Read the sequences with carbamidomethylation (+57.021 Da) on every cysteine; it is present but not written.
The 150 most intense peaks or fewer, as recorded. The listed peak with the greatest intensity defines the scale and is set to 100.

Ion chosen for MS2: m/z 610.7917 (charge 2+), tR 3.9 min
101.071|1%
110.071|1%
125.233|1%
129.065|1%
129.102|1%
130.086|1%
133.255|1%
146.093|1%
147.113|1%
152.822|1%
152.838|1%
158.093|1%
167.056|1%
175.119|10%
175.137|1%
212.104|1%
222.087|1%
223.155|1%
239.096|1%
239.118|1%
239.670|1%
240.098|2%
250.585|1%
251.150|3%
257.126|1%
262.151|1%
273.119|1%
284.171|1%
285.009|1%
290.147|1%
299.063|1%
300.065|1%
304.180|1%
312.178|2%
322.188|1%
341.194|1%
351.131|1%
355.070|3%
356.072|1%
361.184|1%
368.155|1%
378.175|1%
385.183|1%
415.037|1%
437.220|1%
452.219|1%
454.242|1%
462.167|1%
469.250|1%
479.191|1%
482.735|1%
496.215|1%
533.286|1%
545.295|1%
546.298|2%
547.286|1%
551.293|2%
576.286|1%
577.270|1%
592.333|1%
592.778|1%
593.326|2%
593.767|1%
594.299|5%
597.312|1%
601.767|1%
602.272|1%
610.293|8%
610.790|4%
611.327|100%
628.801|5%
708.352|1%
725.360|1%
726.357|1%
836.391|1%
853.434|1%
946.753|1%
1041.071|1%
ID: [Gln->pyro-Glu]-QQQQQQQGHK 99%
PTMs: cyclisation to pyroglutamate on the N-terminus; Chemical formula: C49H77N19O18; Calculated mass: 1219.5694 Da; Mass error: -0.5 ppm; Share of listed intensity explained: 9%; Bond coverage: 8 of 9; Order not fixed by the main ion series: Q1-Q2
Assignments: 101.071 (immonium Q); 110.071 (immonium H); 129.102 (y(1)-H2O); 130.086 (y(1)-NH3); 147.113 (y(1)); 212.104 (a(2)); 222.087 (b(2)-H2O); 240.098 (b(2)); 284.171 (y(2)); 341.194 (y(3)); 351.131 (b(3)-NH3); 368.155 (b(3)); 452.219 (y(4)-NH3); 469.250 (y(4)); 479.191 (b(4)-NH3); 482.735 (y(8)-NH3²⁺); 496.215 (b(4)); 597.312 (y(5)); 602.272 (precursor-NH3²⁺); 610.790 (precursor²⁺); 708.352 (y(6)-NH3); 725.360 (y(6)); 726.357 (y(6) 13C); 836.391 (y(7)-NH3); 853.434 (y(7))

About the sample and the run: Organisms in this study: Homo sapiens and Mus musculus. Experimental condition: material: pancreatic islets. Proteolytic enzyme: trypsin. Measured on Q Exactive (HCD).